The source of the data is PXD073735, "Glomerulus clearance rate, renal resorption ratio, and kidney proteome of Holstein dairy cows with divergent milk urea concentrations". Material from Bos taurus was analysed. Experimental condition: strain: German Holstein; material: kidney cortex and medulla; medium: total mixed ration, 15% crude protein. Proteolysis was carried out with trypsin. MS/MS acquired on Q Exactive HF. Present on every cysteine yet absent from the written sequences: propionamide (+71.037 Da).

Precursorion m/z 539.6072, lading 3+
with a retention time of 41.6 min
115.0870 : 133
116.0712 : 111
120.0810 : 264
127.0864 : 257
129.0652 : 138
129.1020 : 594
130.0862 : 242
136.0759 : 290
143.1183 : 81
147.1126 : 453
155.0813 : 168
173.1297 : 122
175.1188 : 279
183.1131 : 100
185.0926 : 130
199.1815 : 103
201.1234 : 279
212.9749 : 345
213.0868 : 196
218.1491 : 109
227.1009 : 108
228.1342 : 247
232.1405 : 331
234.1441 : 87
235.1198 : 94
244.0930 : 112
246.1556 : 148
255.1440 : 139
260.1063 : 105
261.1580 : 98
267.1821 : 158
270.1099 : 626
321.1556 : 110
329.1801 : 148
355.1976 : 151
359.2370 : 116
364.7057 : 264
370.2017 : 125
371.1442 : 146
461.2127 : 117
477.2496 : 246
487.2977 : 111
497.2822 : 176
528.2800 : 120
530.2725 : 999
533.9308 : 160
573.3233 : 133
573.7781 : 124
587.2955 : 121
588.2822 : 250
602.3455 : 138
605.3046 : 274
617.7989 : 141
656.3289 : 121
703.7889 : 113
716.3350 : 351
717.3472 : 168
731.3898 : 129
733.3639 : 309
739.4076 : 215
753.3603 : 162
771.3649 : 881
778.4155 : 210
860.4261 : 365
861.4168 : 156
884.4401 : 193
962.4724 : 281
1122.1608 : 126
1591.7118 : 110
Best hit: ERLEQDLQQMQAK (secure)
Modified residues: none
Formula: C66H113N21O24S
Calculated monoisotopic mass: 1615.7988 Da
Precursor error: +0.6 ppm
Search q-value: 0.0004
From protein: Nucleoprotein TPR (TPR, A0AAA9T4R9)
Position in protein: 1358-1370
Taxon: Bos taurus
Observed mass: 1615.800 Da
Annotation:
147.1126,y1
218.1491,y2
477.2496,y4
605.3046,y5
733.3639,y6
528.2800,b4
656.3289,b5
771.3649,b6
884.4401,b7
129.1020,y1-H2O
130.0862,y1-NH3
201.1234,y2-NH3
329.1801,y3-NH3
588.2822,y5-NH3
716.3350,y6-NH3
753.3603,b6-H2O
533.9308,prec-NH3+++